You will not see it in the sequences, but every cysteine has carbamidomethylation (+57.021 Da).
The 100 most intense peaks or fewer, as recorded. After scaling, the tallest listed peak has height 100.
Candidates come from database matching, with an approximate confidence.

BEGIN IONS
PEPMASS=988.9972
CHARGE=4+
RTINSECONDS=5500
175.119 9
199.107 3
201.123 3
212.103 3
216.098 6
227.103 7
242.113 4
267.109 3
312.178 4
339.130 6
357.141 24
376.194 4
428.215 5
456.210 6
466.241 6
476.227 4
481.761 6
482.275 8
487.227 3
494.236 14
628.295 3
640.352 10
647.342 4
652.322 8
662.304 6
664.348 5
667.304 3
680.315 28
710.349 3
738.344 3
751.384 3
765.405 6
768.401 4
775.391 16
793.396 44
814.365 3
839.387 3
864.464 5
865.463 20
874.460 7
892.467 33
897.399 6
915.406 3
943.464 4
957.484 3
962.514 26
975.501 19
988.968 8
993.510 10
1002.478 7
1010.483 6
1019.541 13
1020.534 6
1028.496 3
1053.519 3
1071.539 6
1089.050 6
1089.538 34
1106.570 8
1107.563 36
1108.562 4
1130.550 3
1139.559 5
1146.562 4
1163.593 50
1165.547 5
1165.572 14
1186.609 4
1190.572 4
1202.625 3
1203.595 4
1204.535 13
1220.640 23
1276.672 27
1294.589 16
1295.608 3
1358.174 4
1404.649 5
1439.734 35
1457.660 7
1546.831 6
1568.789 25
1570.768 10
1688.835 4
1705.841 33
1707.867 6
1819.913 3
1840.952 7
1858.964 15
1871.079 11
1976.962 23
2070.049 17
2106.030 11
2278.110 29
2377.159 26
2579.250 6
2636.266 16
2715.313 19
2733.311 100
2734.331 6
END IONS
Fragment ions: 175.119 = y1, 312.178 = y2, 640.352 = y6, 768.401 = y7, 865.463 = y8, 962.514 = y9, 481.761 = y9 2+, 1019.541 = y10, 1106.570 = y11, 1163.593 = y12, 1276.672 = y13, 1439.734 = y14, 1568.789 = y15, 1705.841 = y16, 2106.030 = y20, 1053.519 = y20 2+, 1089.050 = y21 2+, 2278.110 = y22, 1139.559 = y22 2+, 2377.159 = y23, 2579.250 = y25, 2636.266 = y26, 2733.311 = y27, 494.236 = b4, 680.315 = b5, 793.396 = b6, 892.467 = b7, 993.510 = b8, 1107.563 = b9, 1220.640 = b10, 751.384 = y7-NH3, 376.194 = y7-NH3 2+, 1146.562 = y12-NH3, 1130.550 = y22-H2O 2+, 2715.313 = y27-H2O, 1358.174 = y27-H2O 2+, 476.227 = b4-H2O, 662.304 = b5-H2O, 775.391 = b6-H2O, 874.460 = b7-H2O, 975.501 = b8-H2O, 1089.538 = b9-H2O, 1202.625 = b10-H2O, 201.123 = a2, 466.241 = a4, 652.322 = a5, 765.405 = a6, 216.098 = internal TN, 242.113 = internal PGS, 267.109 = internal HE, 357.141 = internal PGSD, 456.210 = internal PGSDV, 1108.562 = b9 M+1, 2734.331 = y27 M+1
Suggested sequence: EVQHWLVTNIPGSDVTAGETIHEYIGSGPPQGTGLHR
Probability correct: 0.99
Lower-ranked matches: none
PTMs: none; Formula: C174H266N50O56; Calculated monoisotopic mass: 3951.9504 Da; Precursor mass error: +2.4 ppm; Explained intensity: 75%; Cleavages seen: 26 of 36

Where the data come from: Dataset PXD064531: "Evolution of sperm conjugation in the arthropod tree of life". The study traces how sperm conjugation evolved across arthropods and uses comparative proteomics of spermatostyles (sperm conjugate structures) from true bugs to test for molecular convergence with beetles. Spermatostyles pooled from several males were prepared in two replicate samples per species, each split into four gel slices. Protease: trypsin. MS instrument: Orbitrap Fusion Lumos.